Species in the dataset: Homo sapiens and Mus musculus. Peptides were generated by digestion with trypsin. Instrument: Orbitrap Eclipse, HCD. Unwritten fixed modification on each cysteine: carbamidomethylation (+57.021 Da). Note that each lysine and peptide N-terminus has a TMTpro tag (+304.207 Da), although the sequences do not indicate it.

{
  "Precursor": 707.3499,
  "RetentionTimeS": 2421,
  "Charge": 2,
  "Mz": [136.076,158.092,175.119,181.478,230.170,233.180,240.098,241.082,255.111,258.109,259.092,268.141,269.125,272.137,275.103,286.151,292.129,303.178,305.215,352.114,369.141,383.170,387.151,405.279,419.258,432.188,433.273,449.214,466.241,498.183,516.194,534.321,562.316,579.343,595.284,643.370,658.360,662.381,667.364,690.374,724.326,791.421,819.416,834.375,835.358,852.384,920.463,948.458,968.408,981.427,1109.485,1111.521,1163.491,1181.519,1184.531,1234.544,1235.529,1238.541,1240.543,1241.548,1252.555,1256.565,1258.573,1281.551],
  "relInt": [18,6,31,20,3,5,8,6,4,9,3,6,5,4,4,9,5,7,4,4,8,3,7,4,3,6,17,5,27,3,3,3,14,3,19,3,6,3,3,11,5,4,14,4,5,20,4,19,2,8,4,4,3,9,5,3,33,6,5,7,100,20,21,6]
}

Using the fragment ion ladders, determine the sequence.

For the precursor at m/z 707.3499 in charge state 2+, the neutral mass is 1412.685 Da.

Start at 19.018 (water plus a proton) and follow the y series from the C-terminus:
y1 175.119: +156.101 = R
y2 303.178: +128.059 = Q
y3 466.241: +163.063 = Y
y4 595.284: +129.043 = E
y5 724.326: +129.042 = E
y6 852.384: +128.058 = Q
y7 981.427: +129.043 = E
What remains between the final y ion and the whole peptide (MH+)? 432.27 = Q with the terminal +304.21

b ions in order from the N-terminus, measured from a proton (1.007):
b1 433.273: +432.266 = Q with the terminal +304.21
b2 562.316: +129.043 = E
b3 690.374: +128.058 = Q
b4 819.416: +129.042 = E
b5 948.458: +129.042 = E
b6 1111.521: +163.063 = Y
Last b ion to MH+ minus water: 284.16 = tentatively Q + R, order unknown

The sequence assigned to this spectrum is QEQEEYQR, and its computed mass is 1412.686 Da.

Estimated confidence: 99%
Fragment matches: 136.076 imm Y; 158.092 y1-NH3; 175.119 y1; 240.098 int EQ-H2O; 241.082 int EE-H2O; 258.109 int EQ; 259.092 int EE; 286.151 y2-NH3; 292.129 int YQ; 303.178 y2; 305.215 cleaved tag; 369.141 int EQE-H2O; 387.151 int EQE; 405.279 a1; 433.273 b1; 449.214 y3-NH3; 466.241 y3; 516.194 int EQEE; 534.321 a2; 562.316 b2; 595.284 y4; 662.381 a3; 690.374 b3; 724.326 y5; 791.421 a4; 819.416 b4; 834.375 y6-H2O; 835.358 y6-NH3; 852.384 y6; 920.463 a5; 948.458 b5; 981.427 y7; 1111.521 b6